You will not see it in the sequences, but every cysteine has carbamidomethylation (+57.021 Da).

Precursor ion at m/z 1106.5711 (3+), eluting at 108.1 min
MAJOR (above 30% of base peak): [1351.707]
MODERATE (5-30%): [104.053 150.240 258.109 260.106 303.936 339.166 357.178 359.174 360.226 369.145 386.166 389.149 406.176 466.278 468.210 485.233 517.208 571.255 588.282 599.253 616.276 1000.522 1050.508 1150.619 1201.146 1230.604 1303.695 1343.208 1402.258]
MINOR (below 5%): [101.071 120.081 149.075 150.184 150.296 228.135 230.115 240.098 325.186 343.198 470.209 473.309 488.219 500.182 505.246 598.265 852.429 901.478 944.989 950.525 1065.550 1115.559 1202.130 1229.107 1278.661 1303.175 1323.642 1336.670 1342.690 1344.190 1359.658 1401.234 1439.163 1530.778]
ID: MQEQVPGFTPGLAILQVGDRDDSNLYINVK
Certainty: 90%
Modifications: none; Theoretical neutral mass: 3316.6762 Da; Share of listed intensity explained: 71%; Bonds covered: 12 of 29; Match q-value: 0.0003; Organism: Mus musculus; Precursor neutral mass: 3316.691 Da; Order not shown by the fragments: M1-Q2, G7-F8, P10-D19, R20-D21, S23-Y26, N28-K30
Fragment ions:
ion	m/z
Imm-Q	101.071
Imm-M	104.053
Imm-F	120.081
int. QV	228.135
int. QE-CO	230.115
int. QE-H2O	240.098
int. QE	258.109
b2	260.106
int. QVP	325.186
int. EQV-H2O	339.166
y3-NH3	343.198
int. EQV	357.178
y3	360.226
int. QEQ	386.166
b3	389.149
y4	473.309
int. QEQV	485.233
b4-NH3	500.182
b4	517.208
a5	588.282
b5-H2O	598.265
b5-NH3	599.253
b5	616.276
y8	950.525
y9	1065.550
y21²⁺	1150.619
y22²⁺	1201.146
y24²⁺	1303.175
y11	1336.670
y25-H2O²⁺	1342.690
y25-NH3²⁺	1343.208
y25²⁺	1351.707
y26²⁺	1401.234

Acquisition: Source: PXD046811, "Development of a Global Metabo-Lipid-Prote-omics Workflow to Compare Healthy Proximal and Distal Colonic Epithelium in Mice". The sample is from Mus musculus. Peptides were produced with trypsin as the protease. MS2 spectra: HCD, acquired on Q Exactive HF-X.